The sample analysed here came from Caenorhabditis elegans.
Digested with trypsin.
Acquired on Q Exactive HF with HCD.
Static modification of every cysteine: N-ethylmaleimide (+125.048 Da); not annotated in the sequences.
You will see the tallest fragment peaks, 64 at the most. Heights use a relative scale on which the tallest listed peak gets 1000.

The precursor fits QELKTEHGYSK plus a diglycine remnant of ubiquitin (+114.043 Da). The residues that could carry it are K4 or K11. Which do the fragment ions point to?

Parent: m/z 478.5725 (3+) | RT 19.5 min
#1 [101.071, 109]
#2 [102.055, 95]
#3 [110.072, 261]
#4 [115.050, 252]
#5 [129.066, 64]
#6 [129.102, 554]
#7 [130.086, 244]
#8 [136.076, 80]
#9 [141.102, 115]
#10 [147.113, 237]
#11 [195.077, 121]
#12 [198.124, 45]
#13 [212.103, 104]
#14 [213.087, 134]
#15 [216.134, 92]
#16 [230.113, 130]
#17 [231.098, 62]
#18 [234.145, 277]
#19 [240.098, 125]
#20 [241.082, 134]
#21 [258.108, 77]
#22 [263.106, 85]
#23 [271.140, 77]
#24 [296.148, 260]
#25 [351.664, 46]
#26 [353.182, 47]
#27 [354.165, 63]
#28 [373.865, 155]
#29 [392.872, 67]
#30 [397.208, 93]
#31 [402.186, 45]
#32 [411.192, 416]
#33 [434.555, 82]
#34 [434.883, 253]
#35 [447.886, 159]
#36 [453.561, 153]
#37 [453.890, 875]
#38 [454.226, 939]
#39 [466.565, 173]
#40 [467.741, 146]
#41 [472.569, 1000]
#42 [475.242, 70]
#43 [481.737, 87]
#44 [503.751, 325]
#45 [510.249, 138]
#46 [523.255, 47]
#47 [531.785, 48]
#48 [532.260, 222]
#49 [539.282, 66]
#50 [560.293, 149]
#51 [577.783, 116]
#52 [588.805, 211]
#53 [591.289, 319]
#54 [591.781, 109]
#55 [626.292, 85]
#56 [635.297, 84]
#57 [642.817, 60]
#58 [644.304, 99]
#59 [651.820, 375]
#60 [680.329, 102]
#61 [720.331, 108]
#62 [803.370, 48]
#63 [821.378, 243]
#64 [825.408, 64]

Modification site K4, peptide QELK(gg)TEHGYSK. It is K4, and not K11, that fits y7²⁺ at 411.192, y4 at 454.226 and y5 at 591.289.

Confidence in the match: 0.99
Annotation: a1 (101.07) | imm E (102.06) | imm H (110.07) | y1-H2O (129.10) | y1-NH3 (130.09) | imm Y (136.08) | y1 (147.11) | int TE-H2O (213.09) | y2-H2O (216.13) | a2 (230.11) | int TE (231.10) | y2 (234.15) | b2-H2O (240.10) | b2-NH3 (241.08) | b2 (258.11) | y5²⁺ (296.15) | y6-H2O²⁺ (351.66) | b3-H2O (353.18) | b3-NH3 (354.17) | y9³⁺ (392.87) | y3 (397.21) | y7-H2O²⁺ (402.19) | y7²⁺ (411.19) | y4 (454.23) | parent-H2O³⁺ (472.57) | b7-H2O²⁺ (481.74) | b8-H2O²⁺ (510.25) | y8-H2O²⁺ (523.26) | y8²⁺ (532.26) | y9²⁺ (588.81) | y5 (591.29) | b9-H2O²⁺ (591.78) | b10-H2O²⁺ (635.30) | b10²⁺ (644.30) | y6 (720.33) | y7-H2O (803.37) | y7 (821.38) | b6-H2O (825.41)